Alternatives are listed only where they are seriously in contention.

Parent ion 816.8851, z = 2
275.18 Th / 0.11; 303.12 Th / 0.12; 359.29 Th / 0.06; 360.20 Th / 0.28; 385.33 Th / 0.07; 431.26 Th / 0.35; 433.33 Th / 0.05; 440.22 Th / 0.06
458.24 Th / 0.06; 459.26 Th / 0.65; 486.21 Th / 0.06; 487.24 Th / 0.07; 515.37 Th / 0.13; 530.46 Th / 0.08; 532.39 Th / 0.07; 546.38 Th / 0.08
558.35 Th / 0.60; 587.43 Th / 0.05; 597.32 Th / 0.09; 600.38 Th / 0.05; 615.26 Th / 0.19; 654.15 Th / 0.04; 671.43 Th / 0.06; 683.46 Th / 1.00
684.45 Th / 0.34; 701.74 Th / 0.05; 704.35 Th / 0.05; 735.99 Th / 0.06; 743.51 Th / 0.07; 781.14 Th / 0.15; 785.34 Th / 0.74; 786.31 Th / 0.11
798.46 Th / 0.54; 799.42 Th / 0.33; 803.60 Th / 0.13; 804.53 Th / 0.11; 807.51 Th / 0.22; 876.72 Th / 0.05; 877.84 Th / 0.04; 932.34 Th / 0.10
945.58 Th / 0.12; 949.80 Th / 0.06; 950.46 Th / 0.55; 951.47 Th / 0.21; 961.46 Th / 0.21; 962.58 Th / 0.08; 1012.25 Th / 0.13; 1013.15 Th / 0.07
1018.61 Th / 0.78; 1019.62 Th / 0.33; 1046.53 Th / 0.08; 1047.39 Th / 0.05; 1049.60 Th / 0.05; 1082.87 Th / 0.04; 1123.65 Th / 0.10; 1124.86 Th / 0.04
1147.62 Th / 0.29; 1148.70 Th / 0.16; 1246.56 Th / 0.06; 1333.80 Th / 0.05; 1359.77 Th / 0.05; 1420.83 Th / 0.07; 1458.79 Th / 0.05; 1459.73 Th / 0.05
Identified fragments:
- y4, 515.37
- y6 +PA, 683.46
- y7 +D, 798.46
- y8 +Y, 961.46
- y9 +G, 1018.61
- y10 +E, 1147.62
- y11 +W, 1333.80
- y12 +S, 1420.83
- b4, 486.21
- b5 +E, 615.26
- b8 +GYD, 950.46
- b9 +P, 1047.39
- b11 +AQ, 1246.56
- b12 +L, 1359.77
- b13 +V, 1458.79
- b5-H2O, 597.32
- b6-H2O, 654.15
- b8-H2O, 932.34
- a4, 458.24
- y6 iso1, 684.45
- y7 iso1, 799.42
- b8 iso1, 951.47
- y8 iso1, 962.58
- y9 iso1, 1019.62
- y10 iso1, 1148.70
- b13 iso1, 1459.73
Suggested sequence: PDSWEGYDPAQLVR
Est. probability: 99%
Mods: none | Molecular formula: C73H105N19O24 | Calculated mass: 1631.7580 Da | Share of listed intensity explained: 53% | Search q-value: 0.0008 | Order taken from the database: P1-D2

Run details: Sampled organism(s): Arabidopsis thaliana. Cleaved with trypsin. The measurements were made on LTQ Orbitrap Velos. Fragment masses are of low resolution, good to about 0.5 m/z.